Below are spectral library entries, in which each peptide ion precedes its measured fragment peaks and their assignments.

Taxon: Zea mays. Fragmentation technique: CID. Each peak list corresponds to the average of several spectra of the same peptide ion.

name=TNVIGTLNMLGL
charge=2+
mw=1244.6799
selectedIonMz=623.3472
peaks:
1058.556[17] | 1057.575[19] b10 | 944.476[100] b9 | 931.514[16] y9 | 927.460[38] b9-NH3 |
926.471[22] b9-H2O | 871.505[14] | 839.452[17] | 818.429[38] y8 | 814.365[15] |
813.439[96] b8 | 797.472[17] | 797.452[23] | 796.429[27] b8-NH3 | 795.441[14] b8-H2O |
779.378[24] | 700.406[14] b7 isotope | 699.393[34] b7 | 687.334[25] | 681.370[17] b7-H2O |
673.389[26] | 646.243[15] | 642.341[19] | 613.304[26] | 586.314[24] b6 |
569.284[21] b6-NH3 | 568.300[18] b6-H2O | 541.297[25] | 517.231[24] | 513.301[15] |
496.308[14] | 492.775[17] | 485.274[16] b5 | 428.243[27] b4 | 386.193[19] internal-GTLN |
337.151[17] | 329.168[17] | 315.161[40] b3 | 302.208[14] y3 | 216.096[14] b2
Conf.: 99%